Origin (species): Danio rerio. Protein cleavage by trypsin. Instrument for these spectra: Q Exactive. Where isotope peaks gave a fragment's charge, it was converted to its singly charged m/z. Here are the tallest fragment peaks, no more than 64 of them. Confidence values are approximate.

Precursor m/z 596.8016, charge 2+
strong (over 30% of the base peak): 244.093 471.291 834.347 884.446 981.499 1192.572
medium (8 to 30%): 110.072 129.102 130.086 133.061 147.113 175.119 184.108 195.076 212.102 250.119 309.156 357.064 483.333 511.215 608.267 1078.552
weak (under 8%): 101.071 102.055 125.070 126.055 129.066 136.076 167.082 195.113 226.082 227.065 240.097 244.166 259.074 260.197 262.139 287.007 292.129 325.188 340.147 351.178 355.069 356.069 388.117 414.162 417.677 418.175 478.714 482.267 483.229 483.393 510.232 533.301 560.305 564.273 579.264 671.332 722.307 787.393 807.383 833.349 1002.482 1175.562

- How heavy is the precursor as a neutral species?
  1191.589 Da, which is the difference m/z − 1.00728 multiplied by 2.

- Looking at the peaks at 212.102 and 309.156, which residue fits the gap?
  Taking the difference yields 97.054, in agreement with proline (P), residue mass 97.053.

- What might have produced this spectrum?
  NPPPNSDPNIK
Reliability: high

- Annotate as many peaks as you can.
  y_1 147.113
y_2 260.197
y_4 471.291
y_7 787.393
y_8 884.446
y_9 981.499
y_10 1078.552
b_2 212.102
b_3 309.156
b_7 722.307
y_1-H2O 129.102
y_1-NH3 130.086
b_2-NH3 195.076
b_3-NH3 292.129
a_2 184.108
internal-PP 195.113
internal-PNI 325.188
internal-PNSD 414.162
internal-PPNSD 511.215
internal-PPPNSD 608.267

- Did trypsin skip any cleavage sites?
  Zero missed sites.

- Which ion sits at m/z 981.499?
  The identity of the m/z 981.499 peak is y_9: the last 9 residues (PPNSDPNIK), charge 1+.

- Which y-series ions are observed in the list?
  y1, y2, y4, y7, y8, y9 and y10.